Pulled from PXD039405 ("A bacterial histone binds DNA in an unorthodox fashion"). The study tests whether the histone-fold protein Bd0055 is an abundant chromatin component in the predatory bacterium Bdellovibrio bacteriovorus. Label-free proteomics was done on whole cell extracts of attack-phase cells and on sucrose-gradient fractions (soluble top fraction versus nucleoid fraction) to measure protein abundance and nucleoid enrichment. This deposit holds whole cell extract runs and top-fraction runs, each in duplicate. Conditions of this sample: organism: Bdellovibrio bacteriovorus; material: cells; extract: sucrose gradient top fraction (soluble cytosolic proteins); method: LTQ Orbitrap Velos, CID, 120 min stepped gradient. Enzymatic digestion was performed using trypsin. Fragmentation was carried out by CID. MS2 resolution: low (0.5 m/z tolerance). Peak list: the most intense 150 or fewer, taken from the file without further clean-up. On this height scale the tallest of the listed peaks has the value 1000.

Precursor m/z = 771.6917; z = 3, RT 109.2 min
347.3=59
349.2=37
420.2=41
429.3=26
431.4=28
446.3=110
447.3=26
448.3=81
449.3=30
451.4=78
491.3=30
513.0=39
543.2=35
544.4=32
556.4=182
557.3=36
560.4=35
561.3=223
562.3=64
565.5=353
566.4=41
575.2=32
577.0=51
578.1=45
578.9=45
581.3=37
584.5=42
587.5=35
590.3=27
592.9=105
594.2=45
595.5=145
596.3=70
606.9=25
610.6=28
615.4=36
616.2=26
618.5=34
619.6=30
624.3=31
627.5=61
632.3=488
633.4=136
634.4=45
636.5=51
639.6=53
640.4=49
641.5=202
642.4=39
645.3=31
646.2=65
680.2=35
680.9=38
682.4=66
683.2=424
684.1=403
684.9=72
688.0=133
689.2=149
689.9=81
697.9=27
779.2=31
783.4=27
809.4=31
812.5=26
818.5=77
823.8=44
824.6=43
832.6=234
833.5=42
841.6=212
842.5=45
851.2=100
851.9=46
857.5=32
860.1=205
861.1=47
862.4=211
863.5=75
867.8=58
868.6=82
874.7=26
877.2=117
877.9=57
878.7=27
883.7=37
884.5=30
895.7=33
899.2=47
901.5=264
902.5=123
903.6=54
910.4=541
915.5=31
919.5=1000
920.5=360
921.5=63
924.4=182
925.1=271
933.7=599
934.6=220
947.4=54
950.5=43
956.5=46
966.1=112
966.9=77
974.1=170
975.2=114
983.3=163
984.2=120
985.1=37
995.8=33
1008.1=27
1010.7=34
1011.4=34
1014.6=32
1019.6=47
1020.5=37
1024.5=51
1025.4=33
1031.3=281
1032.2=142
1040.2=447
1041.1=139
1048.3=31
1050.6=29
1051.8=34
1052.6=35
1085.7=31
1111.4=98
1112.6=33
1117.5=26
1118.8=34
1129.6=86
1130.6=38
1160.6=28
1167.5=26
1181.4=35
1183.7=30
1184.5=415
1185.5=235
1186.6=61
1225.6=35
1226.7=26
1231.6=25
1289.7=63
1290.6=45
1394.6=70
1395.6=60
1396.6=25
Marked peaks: y9 919.5, y16 2+ 933.7, y6 632.3, y18 2+ 1040.2, b9 1184.5, y9 isotope 920.5, y11 2+ 565.5, y9-H2O 901.5, b9 isotope 1185.5, y5 561.3, b14 2+ 841.6, y8 862.4, y15 2+ 860.1, b10 2+ 641.5, y16-H2O 2+ 924.4, y11-H2O 2+ 556.4, y17-H2O 2+ 974.1, y17 2+ 983.3, y6 isotope 633.4, y9-H2O isotope 902.5, b15 2+ 877.2, y4 446.3, b9 2+ 592.9, y11 1129.6, b4 448.3, y8 isotope 863.5, b11 1394.6, y5 isotope 562.3, y12 1289.7, b11 isotope 1395.6, y3 347.3, b8 1024.5, y12 isotope 1290.6, y11 isotope 1130.6, b3 349.2, b8 isotope 1025.4, b4 isotope 449.3, y4 isotope 447.3
Interpretation: SFNVFYHEC[+57.0215]PIGTEADVATR, 0.99
Modifications: carbamidomethylation on C9; Monoisotopic mass: 2312.0532 Da; Precursor error: +0.0 ppm; Matched intensity: 49%; Protein: Arginine--tRNA ligase (argS, Q6MLI2); Organism: Bdellovibrio bacteriovorus; Observed mass: 2312.053 Da